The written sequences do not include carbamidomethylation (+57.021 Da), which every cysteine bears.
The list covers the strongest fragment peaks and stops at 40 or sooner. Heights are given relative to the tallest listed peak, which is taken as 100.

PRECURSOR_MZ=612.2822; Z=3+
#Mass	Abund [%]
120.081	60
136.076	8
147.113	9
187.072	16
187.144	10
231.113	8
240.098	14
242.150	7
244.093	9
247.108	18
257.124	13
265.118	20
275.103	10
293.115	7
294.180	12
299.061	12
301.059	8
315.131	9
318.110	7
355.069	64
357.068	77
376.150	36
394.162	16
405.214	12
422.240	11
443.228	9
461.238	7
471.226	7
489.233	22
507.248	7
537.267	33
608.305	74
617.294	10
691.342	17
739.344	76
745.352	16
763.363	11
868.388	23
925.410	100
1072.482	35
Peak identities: immonium F at 120.081, immonium Y at 136.076, y1+ at 147.113, int GE at 187.072, int LQ at 242.150, int DQ at 244.093, int QQ at 257.124, a2+ at 265.118, b2-H2O+ at 275.103, b2+ at 293.115, y2+ at 294.180, int ADQ at 315.131, int GEM at 318.110, b3-H2O+ at 376.150, b3+ at 394.162, y3-NH3+ at 405.214, y3+ at 422.240, b4-H2O+ at 489.233, b4+ at 507.248, y4+ at 537.267, y5+ at 608.305, b5-H2O+ at 617.294, y6+ at 739.344, b6-H2O+ at 745.352, b6+ at 763.363, y7+ at 868.388, y8+ at 925.410, y9+ at 1072.482
Candidate peptides:
1) EYTLQQFGEMADQFK (0.99)
Molecular formula: C82H119N19O27S
Monoisotopic mass: 1833.8244 Da
Precursor mass error: +0.2 ppm
Share of listed intensity explained: 73%
Bonds covered: 12 of 14
Observed mass: 1833.825 Da
Stretches of unproven order: E1-Y2

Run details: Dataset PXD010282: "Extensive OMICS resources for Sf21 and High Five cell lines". Organisms in this study: Spodoptera frugiperda and Trichoplusia ni. The digestion used trypsin. The software merged each recognised isotope cluster into one peak at charge 1.